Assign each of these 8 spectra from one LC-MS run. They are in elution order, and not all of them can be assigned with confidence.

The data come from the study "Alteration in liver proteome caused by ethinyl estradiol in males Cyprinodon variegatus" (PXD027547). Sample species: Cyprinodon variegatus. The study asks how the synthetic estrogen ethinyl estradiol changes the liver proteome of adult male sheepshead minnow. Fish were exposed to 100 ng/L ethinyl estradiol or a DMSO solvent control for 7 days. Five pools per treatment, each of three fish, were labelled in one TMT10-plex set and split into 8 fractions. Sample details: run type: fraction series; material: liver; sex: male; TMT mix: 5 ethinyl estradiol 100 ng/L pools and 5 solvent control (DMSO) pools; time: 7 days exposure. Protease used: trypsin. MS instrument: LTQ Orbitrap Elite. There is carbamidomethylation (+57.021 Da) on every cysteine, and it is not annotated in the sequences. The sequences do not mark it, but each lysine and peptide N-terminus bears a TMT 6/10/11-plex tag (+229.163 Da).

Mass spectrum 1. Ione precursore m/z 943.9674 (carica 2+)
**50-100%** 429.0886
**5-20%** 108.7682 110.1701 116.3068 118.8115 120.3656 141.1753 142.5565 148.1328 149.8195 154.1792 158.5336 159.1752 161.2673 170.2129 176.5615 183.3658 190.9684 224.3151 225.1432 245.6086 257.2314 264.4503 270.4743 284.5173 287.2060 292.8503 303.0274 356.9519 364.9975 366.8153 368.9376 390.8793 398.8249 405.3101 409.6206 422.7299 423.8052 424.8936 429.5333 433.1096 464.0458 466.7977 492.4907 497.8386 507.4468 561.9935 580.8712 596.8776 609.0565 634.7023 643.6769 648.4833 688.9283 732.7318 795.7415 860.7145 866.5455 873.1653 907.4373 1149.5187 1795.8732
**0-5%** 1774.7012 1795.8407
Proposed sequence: unassigned

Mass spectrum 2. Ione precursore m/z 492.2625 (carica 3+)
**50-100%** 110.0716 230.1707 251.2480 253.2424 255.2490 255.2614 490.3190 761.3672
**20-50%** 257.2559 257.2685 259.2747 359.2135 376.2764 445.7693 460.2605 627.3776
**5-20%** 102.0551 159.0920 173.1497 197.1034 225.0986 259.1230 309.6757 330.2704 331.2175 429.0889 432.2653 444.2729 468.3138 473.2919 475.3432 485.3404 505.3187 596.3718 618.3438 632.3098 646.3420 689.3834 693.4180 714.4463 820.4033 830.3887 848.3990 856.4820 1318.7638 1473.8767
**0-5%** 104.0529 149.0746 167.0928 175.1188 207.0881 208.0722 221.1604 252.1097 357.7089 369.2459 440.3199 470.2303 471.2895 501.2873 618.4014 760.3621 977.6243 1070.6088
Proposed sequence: ETWDSHNK
Estimated confidence: confident
Residues whose order the peaks leave open: none
Fragment matches:
ion	m/z
y1+ +K	376.2764
y2+ +N	490.3190
y3+ +H	627.3776
y4++ +S	357.7089
b1+ +E	359.2135
b2+ +T	460.2605
b3+ +W	646.3420
b4+ +D	761.3672
b5+ +S	848.3990
y2-NH3+	473.2919
b5-H2O+	830.3887
a1+	331.2175
a2+	432.2653
a3+	618.3438
a5+	820.4033
imm E	102.0551
imm H	110.0716
imm W	159.0920
whole tag	230.1707

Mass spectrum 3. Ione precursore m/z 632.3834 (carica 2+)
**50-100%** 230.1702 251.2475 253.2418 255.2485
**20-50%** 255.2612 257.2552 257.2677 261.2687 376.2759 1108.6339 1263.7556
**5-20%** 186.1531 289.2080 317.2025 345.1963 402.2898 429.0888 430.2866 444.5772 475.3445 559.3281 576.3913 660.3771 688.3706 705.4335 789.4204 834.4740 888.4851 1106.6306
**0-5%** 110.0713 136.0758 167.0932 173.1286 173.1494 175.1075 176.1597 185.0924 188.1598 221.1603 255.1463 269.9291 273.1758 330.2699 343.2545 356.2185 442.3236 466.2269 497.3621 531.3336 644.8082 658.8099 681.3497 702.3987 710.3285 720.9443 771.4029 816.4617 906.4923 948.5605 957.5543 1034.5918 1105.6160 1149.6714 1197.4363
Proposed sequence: SLEETVK
Estimated confidence: fairly confident
Residues whose order the peaks leave open: none
Fragment matches:
ion	m/z
y1+ +K	376.2759
y2+ +V	475.3445
y3+ +T	576.3913
y4+ +E	705.4335
y5+ +E	834.4740
b1+ +S	317.2025
b2+ +L	430.2866
b3+ +E	559.3281
b4+ +E	688.3706
b5+ +T	789.4204
b6+ +V	888.4851
y5-H2O+	816.4617
b5-H2O+	771.4029
a1+	289.2080
a2+	402.2898
a3+	531.3336
a4+	660.3771
prec+	1263.7556
whole tag	230.1702

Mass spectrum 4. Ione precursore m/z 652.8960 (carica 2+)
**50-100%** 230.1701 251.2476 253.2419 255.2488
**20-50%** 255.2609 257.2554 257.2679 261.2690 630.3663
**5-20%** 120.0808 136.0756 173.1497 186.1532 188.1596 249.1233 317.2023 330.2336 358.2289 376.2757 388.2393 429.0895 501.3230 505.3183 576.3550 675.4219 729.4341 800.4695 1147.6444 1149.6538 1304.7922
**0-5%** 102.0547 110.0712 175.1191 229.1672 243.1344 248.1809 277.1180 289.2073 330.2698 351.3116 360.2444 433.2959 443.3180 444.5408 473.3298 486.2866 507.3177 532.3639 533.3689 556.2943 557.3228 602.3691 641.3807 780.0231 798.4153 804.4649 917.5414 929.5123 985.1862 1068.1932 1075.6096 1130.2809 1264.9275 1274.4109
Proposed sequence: SALEVAEK
Estimated confidence: fairly confident
Residues whose order the peaks leave open: none
Fragment matches:
ion	m/z
y1+ +K	376.2757
y2+ +E	505.3183
y3+ +A	576.3550
y4+ +V	675.4219
y5+ +E	804.4649
y6+ +L	917.5414
b1+ +S	317.2023
b2+ +A	388.2393
b3+ +L	501.3230
b4+ +E	630.3663
b5+ +V	729.4341
b6+ +A	800.4695
b7+ +E	929.5123
y7-NH3++	486.2866
a1+	289.2073
a2+	360.2444
a3+	473.3298
a4+	602.3691
imm E	102.0547
whole tag	230.1701

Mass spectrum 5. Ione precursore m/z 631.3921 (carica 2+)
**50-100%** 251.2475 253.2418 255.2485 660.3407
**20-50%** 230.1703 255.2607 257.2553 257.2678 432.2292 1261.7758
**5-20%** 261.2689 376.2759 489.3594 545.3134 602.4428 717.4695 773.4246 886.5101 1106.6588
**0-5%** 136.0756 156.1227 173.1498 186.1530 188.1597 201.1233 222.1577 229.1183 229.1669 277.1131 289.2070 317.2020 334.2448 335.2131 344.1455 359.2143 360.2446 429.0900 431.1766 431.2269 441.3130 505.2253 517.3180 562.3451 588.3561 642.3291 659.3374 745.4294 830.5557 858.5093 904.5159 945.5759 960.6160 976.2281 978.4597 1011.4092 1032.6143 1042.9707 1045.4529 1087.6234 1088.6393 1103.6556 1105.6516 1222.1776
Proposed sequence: SDIDILK
Estimated confidence: tentative
Could also be: SDLDLIK (tentative)
The sequence fits with Ile and with Leu.
Fragment matches (best match):
ion	m/z
y1+ +K	376.2759
y2+ +L	489.3594
y3+ +I	602.4428
y4+ +D	717.4695
y5+ +I	830.5557
y6+ +D	945.5759
b1+ +S	317.2020
b2+ +D	432.2292
b3+ +I	545.3134
b4+ +D	660.3407
b5+ +I	773.4246
b6+ +L	886.5101
b4-H2O+	642.3291
a1+	289.2070
a3+	517.3180
a5+	745.4294
a6+	858.5093
prec+	1261.7758
internal-DID	344.1455
whole tag	230.1703

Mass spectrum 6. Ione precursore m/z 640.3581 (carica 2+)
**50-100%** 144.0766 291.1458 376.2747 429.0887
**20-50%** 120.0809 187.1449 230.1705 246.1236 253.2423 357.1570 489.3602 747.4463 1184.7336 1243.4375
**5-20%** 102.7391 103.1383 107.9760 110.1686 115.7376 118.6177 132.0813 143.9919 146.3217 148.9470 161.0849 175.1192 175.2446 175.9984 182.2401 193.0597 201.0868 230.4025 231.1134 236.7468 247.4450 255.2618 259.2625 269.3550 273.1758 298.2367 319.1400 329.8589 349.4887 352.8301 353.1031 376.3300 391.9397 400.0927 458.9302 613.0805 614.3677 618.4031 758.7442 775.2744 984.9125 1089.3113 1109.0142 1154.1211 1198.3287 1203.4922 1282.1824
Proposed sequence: none found

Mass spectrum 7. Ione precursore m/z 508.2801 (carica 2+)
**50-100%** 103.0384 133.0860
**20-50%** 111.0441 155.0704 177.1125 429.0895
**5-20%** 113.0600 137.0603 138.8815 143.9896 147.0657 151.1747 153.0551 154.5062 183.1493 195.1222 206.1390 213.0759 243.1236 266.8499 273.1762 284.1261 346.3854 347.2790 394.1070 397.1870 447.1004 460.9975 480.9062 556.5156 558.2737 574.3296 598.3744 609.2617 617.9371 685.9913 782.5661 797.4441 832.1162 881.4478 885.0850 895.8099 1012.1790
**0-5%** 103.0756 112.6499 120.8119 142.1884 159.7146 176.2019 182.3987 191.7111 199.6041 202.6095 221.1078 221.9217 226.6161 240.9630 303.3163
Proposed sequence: unknown

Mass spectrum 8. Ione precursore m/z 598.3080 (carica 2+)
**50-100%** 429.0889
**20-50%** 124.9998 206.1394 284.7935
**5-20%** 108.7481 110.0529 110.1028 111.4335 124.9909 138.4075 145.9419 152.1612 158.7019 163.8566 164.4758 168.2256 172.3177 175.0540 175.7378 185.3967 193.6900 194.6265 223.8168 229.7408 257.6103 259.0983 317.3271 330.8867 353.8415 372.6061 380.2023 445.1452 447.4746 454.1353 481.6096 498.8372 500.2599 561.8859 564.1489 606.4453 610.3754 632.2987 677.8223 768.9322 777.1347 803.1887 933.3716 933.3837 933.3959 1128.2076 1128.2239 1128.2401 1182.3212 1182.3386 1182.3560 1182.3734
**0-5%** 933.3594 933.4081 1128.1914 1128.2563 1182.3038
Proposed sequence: no confident match